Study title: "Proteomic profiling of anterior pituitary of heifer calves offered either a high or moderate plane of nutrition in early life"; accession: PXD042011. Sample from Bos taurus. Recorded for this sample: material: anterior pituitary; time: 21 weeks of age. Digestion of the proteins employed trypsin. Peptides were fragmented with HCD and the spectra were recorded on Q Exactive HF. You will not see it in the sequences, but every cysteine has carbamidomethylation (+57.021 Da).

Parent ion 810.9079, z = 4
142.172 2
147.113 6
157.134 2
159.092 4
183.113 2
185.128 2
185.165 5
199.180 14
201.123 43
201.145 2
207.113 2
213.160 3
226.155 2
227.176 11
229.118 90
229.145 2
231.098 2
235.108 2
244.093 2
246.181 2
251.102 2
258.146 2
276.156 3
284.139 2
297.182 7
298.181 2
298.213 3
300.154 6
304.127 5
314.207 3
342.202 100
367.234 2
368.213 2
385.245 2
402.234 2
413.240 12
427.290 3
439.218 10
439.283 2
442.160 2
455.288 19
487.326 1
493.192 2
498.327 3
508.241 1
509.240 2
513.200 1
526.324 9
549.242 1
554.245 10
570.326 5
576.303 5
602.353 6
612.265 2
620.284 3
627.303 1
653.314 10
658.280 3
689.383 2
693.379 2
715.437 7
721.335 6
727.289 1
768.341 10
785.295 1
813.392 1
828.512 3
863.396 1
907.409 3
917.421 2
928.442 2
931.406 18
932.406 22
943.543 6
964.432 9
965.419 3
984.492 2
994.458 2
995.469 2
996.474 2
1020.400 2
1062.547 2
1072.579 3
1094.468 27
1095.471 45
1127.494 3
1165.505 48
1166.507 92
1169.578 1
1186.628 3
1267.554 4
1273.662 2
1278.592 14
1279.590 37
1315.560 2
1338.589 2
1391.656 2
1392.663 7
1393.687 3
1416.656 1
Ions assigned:
147.113 → y(1)
246.181 → y(2)
487.326 → y(4)
602.353 → y(5)
715.437 → y(6)
828.512 → y(7)
943.543 → y(8)
1072.579 → y(9)
1186.628 → y(10)
1273.662 → y(11)
509.240 → b(13)^3
984.492 → b(17)^2
1279.590 → b(11)-H2O
1392.663 → b(12)-H2O
1393.687 → b(12)-NH3
Leading candidate: TDKPRPEDKDDLDVTELSNEDLLDQLVK
Estimated probability: 90%
Chemical formula: C137H226N36O54; Intensity explained: 10%; Backbone bonds with an ion: 11 of 27; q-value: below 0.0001; Species: Bos taurus; Measured neutral mass: 3239.602 Da; Residues whose order the peaks leave open: T1-D13, V14-L17, Q25-L26
Apparently also in the isolation window: DLLIAYYDVDYEK/2 at m/z 810.40, with b(2) 229.118, y(2) 276.156, b(3) 342.202, y(3) 439.218, b(4) 455.288, b(5) 526.324, y(4) 554.245, y(5) 653.314, b(6) 689.383, y(6) 768.341, y(7) 931.406, y(8) 1094.468, y(9) 1165.505, y(10) 1278.592